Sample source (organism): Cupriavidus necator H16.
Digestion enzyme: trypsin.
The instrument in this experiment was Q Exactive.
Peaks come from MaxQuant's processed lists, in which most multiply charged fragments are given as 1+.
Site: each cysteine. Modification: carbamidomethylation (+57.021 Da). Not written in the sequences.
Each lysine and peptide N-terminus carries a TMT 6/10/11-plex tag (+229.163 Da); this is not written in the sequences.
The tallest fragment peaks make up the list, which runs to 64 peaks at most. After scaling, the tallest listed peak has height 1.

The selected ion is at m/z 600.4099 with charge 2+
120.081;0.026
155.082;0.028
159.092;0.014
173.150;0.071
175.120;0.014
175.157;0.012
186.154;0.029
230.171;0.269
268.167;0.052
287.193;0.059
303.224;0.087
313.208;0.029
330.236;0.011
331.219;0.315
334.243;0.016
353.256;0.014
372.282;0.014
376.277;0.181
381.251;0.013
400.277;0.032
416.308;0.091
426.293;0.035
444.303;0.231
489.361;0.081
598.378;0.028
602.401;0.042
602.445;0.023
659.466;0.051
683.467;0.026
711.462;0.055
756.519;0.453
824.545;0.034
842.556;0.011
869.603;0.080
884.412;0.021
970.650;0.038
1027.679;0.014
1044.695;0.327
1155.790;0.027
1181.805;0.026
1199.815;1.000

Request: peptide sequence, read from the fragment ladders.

The precursor has m/z 600.4099 and charge 2+, which gives a neutral mass of 1198.805 Da.

The y ladder begins at 19.018 (water plus a proton) and is read from the C-terminus:
y1 376.277: +357.259 = K(+229.16)
y2 489.361: +113.084 = L/I
y3 602.445: +113.084 = L/I
y4 659.466: +57.021 = G
y5 756.519: +97.053 = P
y6 869.603: +113.084 = L/I
Last y ion to whole peptide (MH+): 330.21 = T with the terminal +229.16

The b ions, taken from the N-terminus, build up from a proton (1.007):
b1 331.219: +330.212 = T with the terminal +229.16
b2 444.303: +113.084 = L/I
b4 598.378: +154.075 = possibly G + P (order not shown)
b5 711.462: +113.084 = L/I
b6 824.545: +113.083 = L/I
From the last b ion up to MH+ less water: 357.26 = K(+229.16)

Peptide: TLPGLLK | calculated mass: 1198.805 Da. Caveat: nothing in these steps tells L from I.

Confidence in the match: 99%
Annotated peaks:
y(1): 376.28
y(2): 489.36
y(3): 602.45
y(4): 659.47
y(4)++: 330.24
y(5): 756.52
y(6): 869.60
b(1): 331.22
b(2): 444.30
b(4): 598.38
b(5): 711.46
b(6): 824.55
b(2)-H2O: 426.29
a(1): 303.22
a(2): 416.31
a(5): 683.47
p: 1199.82
int. PG: 155.08
int. LPG: 268.17
int. LPGL: 381.25
whole tag: 230.17